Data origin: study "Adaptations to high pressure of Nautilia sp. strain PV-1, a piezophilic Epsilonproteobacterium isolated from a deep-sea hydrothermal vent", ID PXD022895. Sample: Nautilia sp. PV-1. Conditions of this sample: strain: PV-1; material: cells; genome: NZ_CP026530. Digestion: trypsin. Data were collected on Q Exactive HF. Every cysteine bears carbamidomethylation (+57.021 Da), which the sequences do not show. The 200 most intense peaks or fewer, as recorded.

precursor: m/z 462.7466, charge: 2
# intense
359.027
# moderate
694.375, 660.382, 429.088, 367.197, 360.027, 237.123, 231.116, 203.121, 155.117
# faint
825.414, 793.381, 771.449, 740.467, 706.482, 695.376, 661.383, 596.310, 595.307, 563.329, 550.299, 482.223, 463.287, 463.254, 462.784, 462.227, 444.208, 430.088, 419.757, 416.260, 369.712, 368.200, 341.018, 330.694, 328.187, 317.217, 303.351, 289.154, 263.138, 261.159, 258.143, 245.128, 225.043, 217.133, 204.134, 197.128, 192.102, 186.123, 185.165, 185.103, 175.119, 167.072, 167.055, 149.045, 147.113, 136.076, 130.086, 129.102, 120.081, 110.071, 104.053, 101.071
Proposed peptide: VMVLDYGK (prob. 99%)
Molecular formula: C42H69N9O12S
Mass error: +0.0 ppm
Bonds covered: 7 of 7
Protein: Abc transport system ATP-binding protein (NAMH_0209, B9L7M5)
Residues the ladder does not order: none
Marked peaks: imm(M) 104.053; y1-H2O+ 129.102; y1-NH3+ 130.086; imm(Y) 136.076; y1+ 147.113; y2-H2O+ 186.123; a2+ 203.121; y2+ 204.134; b2+ 231.116; y5-H2O++ 289.154; internal VLD 328.187; y3+ 367.197; y3+ isotope 368.200; y4+ 482.223; y5+ 595.307; y5+ isotope 596.310; y6+ 694.375; y6+ isotope 695.376; y7+ 825.414